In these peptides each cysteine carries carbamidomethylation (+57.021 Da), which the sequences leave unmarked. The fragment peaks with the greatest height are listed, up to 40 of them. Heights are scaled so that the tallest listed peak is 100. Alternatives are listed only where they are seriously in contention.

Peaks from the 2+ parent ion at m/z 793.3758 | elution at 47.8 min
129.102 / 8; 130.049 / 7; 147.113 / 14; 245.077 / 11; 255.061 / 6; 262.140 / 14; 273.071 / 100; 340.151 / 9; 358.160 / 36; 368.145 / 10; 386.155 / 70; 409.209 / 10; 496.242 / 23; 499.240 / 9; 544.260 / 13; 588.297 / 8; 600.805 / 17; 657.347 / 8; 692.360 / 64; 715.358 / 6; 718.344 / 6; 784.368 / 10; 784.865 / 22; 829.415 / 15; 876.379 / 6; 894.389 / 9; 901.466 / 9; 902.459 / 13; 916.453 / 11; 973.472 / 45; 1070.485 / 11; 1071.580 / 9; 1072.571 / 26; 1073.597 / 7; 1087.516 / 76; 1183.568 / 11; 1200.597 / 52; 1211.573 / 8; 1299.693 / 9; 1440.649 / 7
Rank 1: [+42.0106]-DDILNGSHPVSFDK (0.99)
PTMs: acetylation on the N-terminus; Mass error: -3.1 ppm; Matched intensity: 85%; From protein: Talin-1 (TLN1, Q9Y490); Location: 221-234; Species: Homo sapiens; Precursor neutral mass: 1584.737 Da; Order not fixed by the main ion series: D1-D2, P9-V10
Ions assigned:
m/z 273.07: b2
m/z 1087.52: y10
m/z 386.16: b3
m/z 692.36: y6
m/z 1200.60: y11
m/z 973.47: y9
m/z 358.16: a3
m/z 496.24: y4
m/z 784.87: p-NH3²⁺
m/z 600.81: y11²⁺
m/z 829.42: y7
m/z 147.11: y1
m/z 262.14: y2
m/z 544.26: y10²⁺
m/z 245.08: a2
m/z 1070.49: y10-NH3
m/z 916.45: y8
m/z 1183.57: y11-NH3
m/z 409.21: y3
m/z 784.37: p-H2O²⁺
m/z 368.15: b3-H2O
m/z 894.39: b8
m/z 499.24: b4
m/z 129.10: y1-H2O
m/z 657.35: y12²⁺
m/z 130.05: a1
m/z 255.06: b2-H2O
m/z 876.38: b8-H2O

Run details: The sample originates from Homo sapiens. enzyme=trypsin. How were the ions fragmented? By HCD.